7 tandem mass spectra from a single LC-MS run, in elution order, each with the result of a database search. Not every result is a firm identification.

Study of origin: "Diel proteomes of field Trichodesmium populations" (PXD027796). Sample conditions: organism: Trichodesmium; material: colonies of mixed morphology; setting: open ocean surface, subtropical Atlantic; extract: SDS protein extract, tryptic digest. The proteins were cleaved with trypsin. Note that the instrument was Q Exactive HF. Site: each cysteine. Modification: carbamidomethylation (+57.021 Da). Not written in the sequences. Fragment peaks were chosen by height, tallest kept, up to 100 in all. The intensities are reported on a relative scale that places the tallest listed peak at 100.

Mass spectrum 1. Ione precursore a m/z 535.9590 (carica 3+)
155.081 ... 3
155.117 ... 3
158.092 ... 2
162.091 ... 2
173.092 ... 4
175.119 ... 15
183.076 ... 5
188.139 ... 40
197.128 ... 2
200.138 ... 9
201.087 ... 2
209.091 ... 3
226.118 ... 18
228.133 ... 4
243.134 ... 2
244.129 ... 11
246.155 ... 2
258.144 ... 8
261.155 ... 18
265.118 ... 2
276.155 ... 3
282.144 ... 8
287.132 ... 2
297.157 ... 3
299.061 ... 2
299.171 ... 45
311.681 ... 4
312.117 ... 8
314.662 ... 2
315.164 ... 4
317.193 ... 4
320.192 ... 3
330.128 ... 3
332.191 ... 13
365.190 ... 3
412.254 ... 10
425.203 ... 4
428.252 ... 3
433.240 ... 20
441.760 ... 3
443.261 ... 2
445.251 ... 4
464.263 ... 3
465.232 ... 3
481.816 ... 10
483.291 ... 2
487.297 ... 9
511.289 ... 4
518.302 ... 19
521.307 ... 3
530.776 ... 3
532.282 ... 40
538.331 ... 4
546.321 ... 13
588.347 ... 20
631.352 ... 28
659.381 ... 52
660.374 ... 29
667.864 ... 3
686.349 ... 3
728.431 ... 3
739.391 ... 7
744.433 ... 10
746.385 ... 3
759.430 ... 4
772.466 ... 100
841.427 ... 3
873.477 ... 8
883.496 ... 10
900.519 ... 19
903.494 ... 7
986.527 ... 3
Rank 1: KADKLM[Oxidation]SGVNITANK [0.99]
Mods: oxidation on M6 | Mass error: -0.3 ppm | Neutral mass: 1604.855 Da
Marked peaks: 200.14 is b2 | 244.13 is y2-NH3 | 261.16 is y2 | 287.13 is internal TAN | 297.16 is b3-H2O | 315.16 is b3 | 332.19 is y3 | 428.25 is internal ADKL | 433.24 is y4 | 443.26 is b4 | 530.78 is b10++ | 538.33 is b5-H2O | 546.32 is y5 | 660.37 is y6 | 686.35 is b6-NH3 | 739.39 is y14++ | 759.43 is y7 | 903.49 is y9 | 986.53 is y10-CH4SO

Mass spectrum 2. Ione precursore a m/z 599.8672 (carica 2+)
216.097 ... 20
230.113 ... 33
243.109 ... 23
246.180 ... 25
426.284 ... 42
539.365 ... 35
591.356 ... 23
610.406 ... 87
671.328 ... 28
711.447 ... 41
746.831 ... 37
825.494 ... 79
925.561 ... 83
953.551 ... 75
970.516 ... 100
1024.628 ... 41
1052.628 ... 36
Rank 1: RGVILATNQVK [0.98]
Mods: none | Mass error: +0.4 ppm | Neutral mass: 1197.720 Da
Marked peaks: 216.10 is internal TN | 243.11 is internal NQ | 246.18 is y2 | 426.28 is b4 | 539.37 is b5 | 591.36 is precursor-NH3++ | 610.41 is b6 | 711.45 is b7 | 825.49 is b8 | 925.56 is a9 | 953.55 is b9 | 1024.63 is y10-H2O | 1052.63 is b10

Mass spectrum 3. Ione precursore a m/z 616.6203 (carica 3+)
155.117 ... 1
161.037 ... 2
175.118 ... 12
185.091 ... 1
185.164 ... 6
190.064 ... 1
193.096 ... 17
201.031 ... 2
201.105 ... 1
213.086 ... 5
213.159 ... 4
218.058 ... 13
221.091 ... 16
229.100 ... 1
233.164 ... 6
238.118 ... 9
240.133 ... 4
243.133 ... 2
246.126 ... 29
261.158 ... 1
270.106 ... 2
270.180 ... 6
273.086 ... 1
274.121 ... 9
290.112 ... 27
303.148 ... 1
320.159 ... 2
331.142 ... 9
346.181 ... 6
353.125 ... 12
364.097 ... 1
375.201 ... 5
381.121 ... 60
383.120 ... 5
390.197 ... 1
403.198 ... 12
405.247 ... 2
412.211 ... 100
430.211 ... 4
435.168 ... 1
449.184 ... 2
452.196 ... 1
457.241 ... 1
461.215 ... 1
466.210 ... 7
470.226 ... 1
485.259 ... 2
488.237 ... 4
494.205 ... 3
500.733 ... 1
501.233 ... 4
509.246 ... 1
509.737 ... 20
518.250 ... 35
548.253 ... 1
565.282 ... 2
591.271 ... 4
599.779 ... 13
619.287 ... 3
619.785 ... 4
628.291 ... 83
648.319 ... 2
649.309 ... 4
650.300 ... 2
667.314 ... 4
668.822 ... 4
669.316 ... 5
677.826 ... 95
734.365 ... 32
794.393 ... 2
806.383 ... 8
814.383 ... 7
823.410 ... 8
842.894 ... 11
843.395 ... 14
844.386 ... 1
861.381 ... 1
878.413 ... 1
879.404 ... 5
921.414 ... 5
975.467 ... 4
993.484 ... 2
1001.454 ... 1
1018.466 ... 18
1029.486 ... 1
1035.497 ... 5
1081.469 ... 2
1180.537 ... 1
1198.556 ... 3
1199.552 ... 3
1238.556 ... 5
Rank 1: YGCIVGYPDGTYRGNR [0.99]
Mods: only the fixed ones | Mass error: -1.6 ppm | Neutral mass: 1846.839 Da
Marked peaks: 175.12 is y1 | 185.09 is internal PD-CO | 185.16 is internal IV-CO | 190.06 is internal GC-CO | 193.10 is a2 | 213.09 is internal PD | 213.16 is internal IV | 218.06 is internal GC | 221.09 is b2 | 243.13 is y4-NH3++ | 246.13 is internal CI-CO | 270.11 is internal PDG | 270.18 is internal IVG | 274.12 is internal CI | 320.16 is internal VGY | 331.14 is internal GCI | 346.18 is y3 | 353.13 is a3 | 381.12 is b3 | 412.21 is y7++ | 430.21 is internal GCIV | 461.22 is y8-NH3++ | 466.21 is a4 | 485.26 is y4-NH3 | 494.21 is b4 | 509.25 is y9-H2O++ | 509.74 is y9-NH3++ | 518.25 is y9++ | 591.27 is y10-NH3++ | 599.78 is y10++ | 619.29 is y11-H2O++ | 619.79 is y11-NH3++ | 628.29 is y11++ | 648.32 is y5-NH3 | 650.30 is b6 | 668.82 is y12-H2O++ | 669.32 is y12-NH3++ | 677.83 is y12++ | 734.37 is y13++ | 806.38 is y7-NH3 | 814.38 is y14++ | 823.41 is y7 | 842.89 is y15++ | 843.40 is y15++ isotope | 921.41 is y8-NH3 | 1018.47 is y9-NH3 | 1035.50 is y9 | 1180.54 is y10-H2O | 1198.56 is y10 | 1199.55 is y10 isotope | 1238.56 is y11-NH3

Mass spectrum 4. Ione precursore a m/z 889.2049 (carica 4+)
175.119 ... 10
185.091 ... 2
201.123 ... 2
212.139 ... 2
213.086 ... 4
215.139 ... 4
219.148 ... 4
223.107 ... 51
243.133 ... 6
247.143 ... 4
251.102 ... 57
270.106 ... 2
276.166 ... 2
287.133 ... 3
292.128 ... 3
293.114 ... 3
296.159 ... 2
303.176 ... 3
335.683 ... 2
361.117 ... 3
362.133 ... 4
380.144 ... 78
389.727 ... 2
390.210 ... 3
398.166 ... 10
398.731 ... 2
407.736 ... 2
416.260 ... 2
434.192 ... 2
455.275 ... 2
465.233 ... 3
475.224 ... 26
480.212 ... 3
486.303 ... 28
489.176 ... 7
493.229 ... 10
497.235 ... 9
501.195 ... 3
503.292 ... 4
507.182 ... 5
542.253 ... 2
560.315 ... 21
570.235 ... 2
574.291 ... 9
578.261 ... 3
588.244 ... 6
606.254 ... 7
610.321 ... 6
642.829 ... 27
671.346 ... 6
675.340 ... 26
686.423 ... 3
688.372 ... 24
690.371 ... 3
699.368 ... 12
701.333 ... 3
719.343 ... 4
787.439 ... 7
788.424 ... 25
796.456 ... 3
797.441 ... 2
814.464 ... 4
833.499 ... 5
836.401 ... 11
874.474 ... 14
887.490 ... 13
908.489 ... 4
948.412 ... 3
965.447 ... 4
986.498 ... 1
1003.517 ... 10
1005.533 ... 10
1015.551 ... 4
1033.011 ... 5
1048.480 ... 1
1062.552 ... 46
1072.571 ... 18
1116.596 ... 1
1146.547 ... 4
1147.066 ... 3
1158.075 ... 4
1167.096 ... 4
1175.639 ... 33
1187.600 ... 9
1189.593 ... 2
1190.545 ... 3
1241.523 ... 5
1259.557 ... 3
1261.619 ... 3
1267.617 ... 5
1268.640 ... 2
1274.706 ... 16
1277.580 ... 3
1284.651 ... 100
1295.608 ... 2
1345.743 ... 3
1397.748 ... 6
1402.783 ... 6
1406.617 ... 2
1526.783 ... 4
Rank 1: no peptide assigned
Neutral mass: 3552.790 Da

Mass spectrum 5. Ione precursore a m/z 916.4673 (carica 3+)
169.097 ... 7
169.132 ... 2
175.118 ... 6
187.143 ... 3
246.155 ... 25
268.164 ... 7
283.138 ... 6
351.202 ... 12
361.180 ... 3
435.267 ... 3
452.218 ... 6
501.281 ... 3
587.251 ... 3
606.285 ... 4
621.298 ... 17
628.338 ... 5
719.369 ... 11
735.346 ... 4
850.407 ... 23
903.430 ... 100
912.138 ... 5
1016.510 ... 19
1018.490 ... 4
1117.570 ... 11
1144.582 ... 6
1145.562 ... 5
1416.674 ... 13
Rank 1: DSFKQLMPAVTIGNTQIPANPYDAR [0.99]
Mods: none | Mass error: +1.9 ppm | Neutral mass: 2746.380 Da
Marked peaks: 169.10 is internal PA | 175.12 is y1 | 246.16 is y2 | 268.16 is internal PAV | 283.14 is internal PAN | 361.18 is y3 | 452.22 is y8++ | 501.28 is internal KQLM | 606.29 is b5 | 621.30 is y5 | 719.37 is b6 | 735.35 is y6 | 850.41 is b7 | 903.43 is y8 | 1016.51 is y9 | 1018.49 is b9 | 1117.57 is b10 | 1144.58 is y10 | 1416.67 is y13

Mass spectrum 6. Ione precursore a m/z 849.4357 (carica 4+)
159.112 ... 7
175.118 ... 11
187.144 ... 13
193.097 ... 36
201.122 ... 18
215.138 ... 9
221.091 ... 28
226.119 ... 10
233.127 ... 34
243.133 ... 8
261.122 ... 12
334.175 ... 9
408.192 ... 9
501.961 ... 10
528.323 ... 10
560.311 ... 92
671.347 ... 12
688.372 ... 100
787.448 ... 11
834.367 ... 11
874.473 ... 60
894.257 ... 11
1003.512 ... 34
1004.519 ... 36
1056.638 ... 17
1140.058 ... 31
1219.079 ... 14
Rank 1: MKSVLSTTVASADLAGRFPSGSDLESVQGSLQR [0.60]
Neutral mass: 3393.714 Da
Marked peaks: 175.12 is y1 | 201.12 is internal LS | 215.14 is internal LE-CO | 243.13 is internal LE | 560.31 is y5 | 671.35 is y6-NH3 | 688.37 is y6 | 787.45 is y7 | 874.47 is y8 | 1003.51 is y9 | 1004.52 is y9 isotope | 1140.06 is b23++

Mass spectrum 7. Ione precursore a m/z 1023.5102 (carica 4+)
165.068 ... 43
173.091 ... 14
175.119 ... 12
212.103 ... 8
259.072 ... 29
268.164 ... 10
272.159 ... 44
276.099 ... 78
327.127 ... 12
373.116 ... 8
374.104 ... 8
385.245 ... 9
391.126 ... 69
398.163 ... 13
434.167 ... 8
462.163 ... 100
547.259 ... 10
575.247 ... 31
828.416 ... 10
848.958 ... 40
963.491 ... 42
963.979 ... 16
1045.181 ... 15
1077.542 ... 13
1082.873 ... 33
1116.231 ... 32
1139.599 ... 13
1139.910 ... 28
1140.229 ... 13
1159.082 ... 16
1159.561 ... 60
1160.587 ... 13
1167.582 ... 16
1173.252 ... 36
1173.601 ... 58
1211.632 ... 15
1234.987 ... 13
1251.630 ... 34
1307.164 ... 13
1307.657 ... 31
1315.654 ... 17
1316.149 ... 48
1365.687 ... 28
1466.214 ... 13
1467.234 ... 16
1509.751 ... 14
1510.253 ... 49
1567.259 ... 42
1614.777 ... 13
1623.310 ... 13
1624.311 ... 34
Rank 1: M[Oxidation]QDAITAVINSSDVQGKYLDNDALGRLSSYFQTGQLR [0.90]
Mods: oxidation on M1 | Mass error: +1.3 ppm | Neutral mass: 4090.012 Da
Marked peaks: 173.09 is internal TA | 175.12 is y1 | 212.10 is b2-CH4SO | 259.07 is b2-NH3 | 272.16 is internal TAV | 276.10 is b2 | 327.13 is b3-CH4SO | 373.12 is b3-H2O | 374.10 is b3-NH3 | 385.25 is internal ITAV | 391.13 is b3 | 398.16 is b4-CH4SO | 434.17 is a4 | 462.16 is b4 | 575.25 is b5 | 848.96 is y15++ | 963.49 is y17++ | 1077.54 is y19++ | 1159.08 is y20++ | 1173.25 is b32+++ | 1251.63 is y22++ | 1307.16 is y23-NH3++ | 1307.66 is y23-NH3++ isotope | 1315.65 is y23++ | 1316.15 is y23++ isotope | 1466.21 is y26++ | 1509.75 is y27++ | 1510.25 is y27++ isotope | 1614.78 is y29-NH3++ | 1623.31 is y29++